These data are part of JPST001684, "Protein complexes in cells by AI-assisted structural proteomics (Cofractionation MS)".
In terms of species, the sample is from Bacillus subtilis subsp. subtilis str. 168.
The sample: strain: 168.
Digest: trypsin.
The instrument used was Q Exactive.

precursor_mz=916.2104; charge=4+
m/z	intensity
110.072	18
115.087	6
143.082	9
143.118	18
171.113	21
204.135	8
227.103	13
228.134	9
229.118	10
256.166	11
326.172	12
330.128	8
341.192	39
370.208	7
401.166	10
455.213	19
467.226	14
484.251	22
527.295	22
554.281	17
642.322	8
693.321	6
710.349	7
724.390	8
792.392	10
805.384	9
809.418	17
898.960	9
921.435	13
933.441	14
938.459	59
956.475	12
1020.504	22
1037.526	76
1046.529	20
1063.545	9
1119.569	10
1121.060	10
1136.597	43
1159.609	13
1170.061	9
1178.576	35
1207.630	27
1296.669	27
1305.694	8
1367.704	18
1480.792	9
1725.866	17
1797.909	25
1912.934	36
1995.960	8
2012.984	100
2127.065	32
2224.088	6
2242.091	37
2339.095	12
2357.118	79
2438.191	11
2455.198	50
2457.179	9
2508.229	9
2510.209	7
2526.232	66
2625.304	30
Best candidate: AALNNPEVEVVAVN(deam)DLTDANMLAHLLQYDSVHGK [0.95]
Error: +0.9 ppm
Intensity explained: 81%
Cleavages seen: 28 of 33
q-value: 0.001
From protein: Glyceraldehyde-3-phosphate dehydrogenase 1 (gapA, P09124)
Residues: 20-53
Species: Bacillus subtilis
Measured neutral mass: 3660.812 Da
Peak assignments:
110.072  imm(H)
115.087  a2
143.082  b2
143.118  internal-VA-CO
171.113  internal-VA
204.135  y2
227.103  internal-PE
228.134  internal-LN
229.118  internal-EV
256.166  b3
326.172  internal-PEV
330.128  internal-VN(deam)D
341.192  y3
370.208  b4
401.166  internal-AVN(deam)D
455.213  internal-PEVE
467.226  y8++
484.251  b5
527.295  y5
554.281  internal-PEVEV
642.322  y6
693.321  b7-NH3
710.349  b7
792.392  b8-NH3
805.384  y7
809.418  b8
898.960  y16++
921.435  b9-NH3
933.441  y8
938.459  b9
956.475  y17++
1020.504  b10-NH3
1037.526  b10
1046.529  y9
1063.545  y19++
1119.569  b11-NH3
1121.060  y20++
1136.597  b11
1159.609  y10
1170.061  y21-NH3++
1178.576  y21++
1207.630  b12
1296.669  y11
1367.704  y12
1480.792  y13
1725.866  y15
1995.960  y18-NH3
2012.984  y18
2224.088  y20-NH3
2339.095  y21-NH3
2455.198  y22
2508.229  y23-H2O
2526.232  y23
2625.304  y24